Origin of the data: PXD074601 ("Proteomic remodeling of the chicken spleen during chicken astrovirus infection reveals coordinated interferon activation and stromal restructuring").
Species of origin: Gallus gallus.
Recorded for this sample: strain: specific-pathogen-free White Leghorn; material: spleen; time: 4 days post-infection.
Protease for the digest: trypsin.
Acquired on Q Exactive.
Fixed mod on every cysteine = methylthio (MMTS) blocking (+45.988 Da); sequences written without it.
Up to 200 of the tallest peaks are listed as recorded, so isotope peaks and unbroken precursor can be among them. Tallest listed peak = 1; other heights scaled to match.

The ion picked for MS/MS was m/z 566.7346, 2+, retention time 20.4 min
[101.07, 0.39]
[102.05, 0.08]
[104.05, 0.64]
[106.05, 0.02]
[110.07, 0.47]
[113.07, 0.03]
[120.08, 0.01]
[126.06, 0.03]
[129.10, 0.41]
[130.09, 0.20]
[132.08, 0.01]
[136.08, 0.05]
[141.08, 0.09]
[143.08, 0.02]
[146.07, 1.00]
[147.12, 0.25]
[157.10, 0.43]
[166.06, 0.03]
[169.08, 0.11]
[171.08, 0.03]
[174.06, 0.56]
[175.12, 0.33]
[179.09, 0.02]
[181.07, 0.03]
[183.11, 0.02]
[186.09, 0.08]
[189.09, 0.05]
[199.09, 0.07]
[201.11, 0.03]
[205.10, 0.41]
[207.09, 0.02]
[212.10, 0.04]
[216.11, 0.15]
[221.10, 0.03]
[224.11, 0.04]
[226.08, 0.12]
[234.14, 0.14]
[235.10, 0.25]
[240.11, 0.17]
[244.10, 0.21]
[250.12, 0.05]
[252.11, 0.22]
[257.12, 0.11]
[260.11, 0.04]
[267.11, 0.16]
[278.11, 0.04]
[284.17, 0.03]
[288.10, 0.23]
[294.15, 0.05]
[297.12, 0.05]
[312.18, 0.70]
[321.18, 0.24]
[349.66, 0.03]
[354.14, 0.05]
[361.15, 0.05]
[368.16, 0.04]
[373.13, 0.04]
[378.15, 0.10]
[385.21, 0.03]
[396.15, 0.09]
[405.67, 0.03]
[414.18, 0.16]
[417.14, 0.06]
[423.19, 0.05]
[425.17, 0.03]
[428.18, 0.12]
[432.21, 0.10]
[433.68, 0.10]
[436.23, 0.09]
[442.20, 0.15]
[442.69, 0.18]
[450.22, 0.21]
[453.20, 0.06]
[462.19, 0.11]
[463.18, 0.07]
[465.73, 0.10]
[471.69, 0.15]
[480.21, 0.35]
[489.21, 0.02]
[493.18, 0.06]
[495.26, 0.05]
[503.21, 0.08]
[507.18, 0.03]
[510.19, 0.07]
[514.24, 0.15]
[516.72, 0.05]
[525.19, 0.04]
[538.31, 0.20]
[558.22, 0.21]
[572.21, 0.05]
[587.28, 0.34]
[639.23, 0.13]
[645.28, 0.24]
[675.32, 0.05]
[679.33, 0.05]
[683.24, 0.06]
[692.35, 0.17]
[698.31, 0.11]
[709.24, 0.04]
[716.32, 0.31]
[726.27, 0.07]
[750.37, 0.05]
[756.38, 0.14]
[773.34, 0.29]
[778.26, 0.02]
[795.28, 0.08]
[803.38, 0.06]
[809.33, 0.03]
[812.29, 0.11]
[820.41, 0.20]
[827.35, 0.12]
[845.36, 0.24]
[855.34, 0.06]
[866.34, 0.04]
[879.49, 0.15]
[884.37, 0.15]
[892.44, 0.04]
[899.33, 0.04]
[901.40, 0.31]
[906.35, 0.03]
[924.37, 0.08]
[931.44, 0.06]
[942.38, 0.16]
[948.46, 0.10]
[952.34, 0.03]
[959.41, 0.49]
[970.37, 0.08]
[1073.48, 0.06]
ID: (+42.01)-MNEEHESSK
Probability: 99%
Molecular formula: C44H69N13O20S | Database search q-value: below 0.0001 | Measured neutral mass: 1131.455 Da | Order not shown by the fragments: S8-K9
Peak identities:
immonium M: 104.05
immonium H: 110.07
y1-NH3+: 130.09
y2+: 234.14
a2+: 260.11
b2+: 288.10
y3+: 321.18
y6-H2O++: 349.66
internal HES: 354.14
internal NEE: 373.13
internal EEH: 396.15
y7-H2O++: 414.18
b3+: 417.14
y7++: 423.19
y4-H2O+: 432.21
y4+: 450.22
y8-NH3++: 471.69
y8++: 480.21
internal NEEH: 510.19
internal EEHE: 525.19
p-NH3++: 558.22
y5+: 587.28
b5+: 683.24
y6-H2O+: 698.31
y6+: 716.32
b6+: 812.29
y7-H2O+: 827.35
y7+: 845.36
b7+: 899.33
y8-NH3+: 942.38
y8+: 959.41
Probably co-isolated: TMQQMSDHR (2+), giving y2+ 312.18, b3+ 361.15, b4+ 489.21, y4+ 514.24, y5+ 645.28, y6+ 773.34, y7+ 901.40